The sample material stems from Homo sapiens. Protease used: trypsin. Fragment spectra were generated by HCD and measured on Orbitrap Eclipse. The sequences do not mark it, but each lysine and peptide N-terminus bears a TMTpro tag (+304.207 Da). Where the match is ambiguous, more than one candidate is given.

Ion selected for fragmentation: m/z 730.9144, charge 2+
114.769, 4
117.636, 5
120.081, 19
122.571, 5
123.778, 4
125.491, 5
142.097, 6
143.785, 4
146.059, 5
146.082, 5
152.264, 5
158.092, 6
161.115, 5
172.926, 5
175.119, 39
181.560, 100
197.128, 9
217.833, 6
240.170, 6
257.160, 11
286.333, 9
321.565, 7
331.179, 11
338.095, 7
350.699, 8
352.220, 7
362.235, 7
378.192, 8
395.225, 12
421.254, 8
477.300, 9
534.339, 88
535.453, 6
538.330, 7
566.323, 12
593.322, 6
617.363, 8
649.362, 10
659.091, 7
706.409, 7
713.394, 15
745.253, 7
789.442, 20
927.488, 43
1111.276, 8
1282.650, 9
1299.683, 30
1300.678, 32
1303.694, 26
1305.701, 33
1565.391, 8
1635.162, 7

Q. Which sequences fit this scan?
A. GGFFVDLFVR (confidence 99%)

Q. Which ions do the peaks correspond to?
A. imm(F) (120.081) | y1-NH3 (158.092) | y1 (175.119) | y2-NH3 (257.160) | b1 (362.235) | y3 (421.254) | y4 (534.339) | a3 (538.330) | b3 (566.323) | y5 (649.362) | b4 (713.394) | b6 (927.488)